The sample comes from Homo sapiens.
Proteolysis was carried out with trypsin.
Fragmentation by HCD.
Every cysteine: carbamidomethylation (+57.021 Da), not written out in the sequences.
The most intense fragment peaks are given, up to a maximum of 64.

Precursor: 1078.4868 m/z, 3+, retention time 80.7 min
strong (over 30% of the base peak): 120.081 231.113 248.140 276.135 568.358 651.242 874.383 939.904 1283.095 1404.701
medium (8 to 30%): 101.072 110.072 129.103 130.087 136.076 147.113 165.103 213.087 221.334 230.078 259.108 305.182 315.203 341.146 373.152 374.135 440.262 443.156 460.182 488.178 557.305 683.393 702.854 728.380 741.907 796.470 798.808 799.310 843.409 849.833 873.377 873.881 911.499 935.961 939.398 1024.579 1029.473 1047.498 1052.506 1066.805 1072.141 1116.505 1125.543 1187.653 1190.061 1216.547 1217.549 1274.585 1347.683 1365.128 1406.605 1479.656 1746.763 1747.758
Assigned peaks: {"y1+ +K": 147.113, "y4+ +GHV": 440.262, "y5+ +K": 568.358, "y6+ +D": 683.393, "y7+ +I": 796.470, "y8+ +D": 911.499, "y9+ +L": 1024.579, "y10+ +Y": 1187.653, "y11+ +C": 1347.683, "y12+ +G": 1404.701, "y12++": 702.854, "y16++": 935.961, "y19++ +FTM": 1125.543, "y20++ +E": 1190.061, "y22++ +GE": 1283.095, "b2+ +QF": 276.135, "y1-H2O+": 129.103, "y1-NH3+": 130.087, "y22-NH3++": 1274.585, "b2-NH3+": 259.108, "b3-H2O+": 373.152, "b3-NH3+": 374.135, "b4-NH3+": 488.178, "b5-NH3+": 651.242, "b13-H2O++": 798.808, "b13-NH3++": 799.310, "b14-NH3++": 849.833, "a1+": 101.072, "a2+": 248.140, "precursor-H2O+++": 1072.141, "internal-DN": 230.078, "Imm-H": 110.072, "Imm-F": 120.081, "Imm-Y": 136.076}
Proposed peptides:
1. QFDNYGEEFTMHDTIGCYLDIDKGHVK via the M+1 peak (90%)
Molecular formula: C142H206N36O47S2; Monoisotopic mass: 3231.4278 Da; Share of listed intensity explained: 60%; Protein's organism: Homo sapiens; Observed mass: 3232.439 Da (M+1 peak); Residues the ladder does not order: Q1-F2, D3-Y5, G6-E7, F9-M11, H12-I15, G24-V26